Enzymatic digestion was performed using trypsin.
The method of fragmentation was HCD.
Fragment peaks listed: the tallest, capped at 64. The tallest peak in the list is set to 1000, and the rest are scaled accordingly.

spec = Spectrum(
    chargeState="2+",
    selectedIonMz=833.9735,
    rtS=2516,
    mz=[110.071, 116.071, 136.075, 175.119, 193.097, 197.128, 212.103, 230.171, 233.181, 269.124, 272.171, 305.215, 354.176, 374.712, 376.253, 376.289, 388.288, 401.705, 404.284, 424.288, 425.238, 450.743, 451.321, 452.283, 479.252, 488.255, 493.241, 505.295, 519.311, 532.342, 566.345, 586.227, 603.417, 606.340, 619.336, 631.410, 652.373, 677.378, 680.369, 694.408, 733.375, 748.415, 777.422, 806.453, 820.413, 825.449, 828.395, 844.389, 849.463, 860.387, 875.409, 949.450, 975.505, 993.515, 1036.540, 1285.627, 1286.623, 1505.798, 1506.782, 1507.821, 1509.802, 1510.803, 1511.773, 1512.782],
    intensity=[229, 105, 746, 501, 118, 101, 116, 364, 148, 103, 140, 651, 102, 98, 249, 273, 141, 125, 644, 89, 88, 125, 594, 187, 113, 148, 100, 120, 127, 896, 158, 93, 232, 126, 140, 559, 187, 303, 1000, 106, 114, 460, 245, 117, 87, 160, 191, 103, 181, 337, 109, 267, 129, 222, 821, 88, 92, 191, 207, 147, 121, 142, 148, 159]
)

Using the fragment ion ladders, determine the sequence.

Since the precursor at m/z 833.9735 has charge 2+, its neutral mass is 1665.932 Da.

y ions, from the C-terminus, starting at water plus a proton (19.018):
y1 451.321: +432.303 = K(+304.21)
y2 566.345: +115.024 = D
y3 694.408: +128.063 = Q
y4 825.449: +131.041 = M
y6 1036.540: +211.091 = a gap that may be N + P (this step gives no order)
Delta (MH+ - last y): 630.40 = a gap that this step does not resolve

The b-ion series, read from the N-terminus, with a start of 1.007 (one proton):
b1 404.284: +403.277 = V with the terminal +304.21
b2 532.342: +128.058 = Q
b3 631.410: +99.068 = V

Sequence with mass gaps: [+304.2071]-VQV<211.091>MQDK[+304.2071].

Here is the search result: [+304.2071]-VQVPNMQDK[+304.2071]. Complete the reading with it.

PN accounts for the 211.091 gap (calc. 211.096).
Whole peptide: calculated 1665.937 Da, measured 1665.932.

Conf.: confident, 99%
What each peak is: cleaved tag 305.22; a1 376.29; b1 404.28; y1 451.32; b2 532.34; y2 566.35; PNMQD internal 586.23; a3 603.42; b3 631.41; y3-NH3 677.38; y3 694.41; y4 825.45; y6 1036.54